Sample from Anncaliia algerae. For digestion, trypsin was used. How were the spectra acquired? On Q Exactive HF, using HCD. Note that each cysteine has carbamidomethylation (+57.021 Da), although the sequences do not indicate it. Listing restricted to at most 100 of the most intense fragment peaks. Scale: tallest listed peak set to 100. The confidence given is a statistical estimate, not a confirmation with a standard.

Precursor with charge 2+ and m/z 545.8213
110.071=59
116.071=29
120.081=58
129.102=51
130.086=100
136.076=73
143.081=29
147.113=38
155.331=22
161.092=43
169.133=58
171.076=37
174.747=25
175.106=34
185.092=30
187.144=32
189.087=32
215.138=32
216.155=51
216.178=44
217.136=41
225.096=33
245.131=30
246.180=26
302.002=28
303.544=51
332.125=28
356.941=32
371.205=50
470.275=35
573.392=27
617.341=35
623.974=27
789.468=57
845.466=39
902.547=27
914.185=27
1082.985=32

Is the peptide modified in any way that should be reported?
Modifications to report: none.

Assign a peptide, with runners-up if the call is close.
STLTDTLIVK (almost certain, 99%)

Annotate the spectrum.
y1-NH3: 130.09
y7: 789.47
y1-H2O: 129.10
a2: 161.09
b8: 845.47
y1: 147.11
b2-H2O: 171.08
b2: 189.09
y5: 573.39
y8: 902.55
y2: 246.18

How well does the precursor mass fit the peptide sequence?
The calculated m/z equals 545.8213; accordingly, the error equals -0.1 ppm.

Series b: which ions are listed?
b2 and b8.

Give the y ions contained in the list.
y1, y2, y5, y7 and y8.

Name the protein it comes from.
Elongation factor 2 (H312_02739, A0A059EXU3), residues 33 to 42.